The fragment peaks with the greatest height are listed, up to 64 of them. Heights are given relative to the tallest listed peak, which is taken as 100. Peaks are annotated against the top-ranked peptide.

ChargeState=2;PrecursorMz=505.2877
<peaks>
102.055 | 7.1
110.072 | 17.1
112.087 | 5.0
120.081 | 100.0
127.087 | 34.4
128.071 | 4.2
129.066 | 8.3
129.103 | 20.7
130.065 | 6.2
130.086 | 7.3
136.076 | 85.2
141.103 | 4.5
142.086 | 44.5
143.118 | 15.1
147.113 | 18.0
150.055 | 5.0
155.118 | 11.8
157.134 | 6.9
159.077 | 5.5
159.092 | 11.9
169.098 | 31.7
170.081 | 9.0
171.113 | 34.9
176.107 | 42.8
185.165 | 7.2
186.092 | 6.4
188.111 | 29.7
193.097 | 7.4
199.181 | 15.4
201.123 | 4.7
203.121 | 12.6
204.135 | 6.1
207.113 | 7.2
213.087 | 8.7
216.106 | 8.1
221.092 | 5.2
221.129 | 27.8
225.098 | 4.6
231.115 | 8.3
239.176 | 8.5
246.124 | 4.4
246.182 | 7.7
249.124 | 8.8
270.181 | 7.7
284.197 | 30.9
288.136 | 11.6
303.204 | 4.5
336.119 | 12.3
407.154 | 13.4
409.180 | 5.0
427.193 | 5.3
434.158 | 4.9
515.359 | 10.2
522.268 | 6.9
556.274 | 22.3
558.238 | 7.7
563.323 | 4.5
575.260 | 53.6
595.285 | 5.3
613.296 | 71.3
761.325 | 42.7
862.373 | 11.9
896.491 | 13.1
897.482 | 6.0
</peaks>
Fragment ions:
147.113  y1
204.135  y2
556.274  y6
613.296  y7
896.491  y10
171.113  b2
284.197  b3
129.103  y1-H2O
130.086  y1-NH3
595.285  y7-H2O
143.118  a2
Candidate: IGLIGPN[Ammonia-loss]GTGK - leaning

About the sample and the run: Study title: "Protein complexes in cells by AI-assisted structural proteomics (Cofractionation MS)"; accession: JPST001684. Sample from Bacillus subtilis subsp. subtilis str. 168. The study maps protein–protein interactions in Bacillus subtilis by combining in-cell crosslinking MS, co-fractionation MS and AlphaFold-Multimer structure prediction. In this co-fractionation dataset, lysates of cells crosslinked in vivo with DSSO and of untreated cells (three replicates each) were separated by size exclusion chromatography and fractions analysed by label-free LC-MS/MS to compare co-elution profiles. The sample: strain: 168. The proteins had been digested by trypsin. Instrument of acquisition: Q Exactive.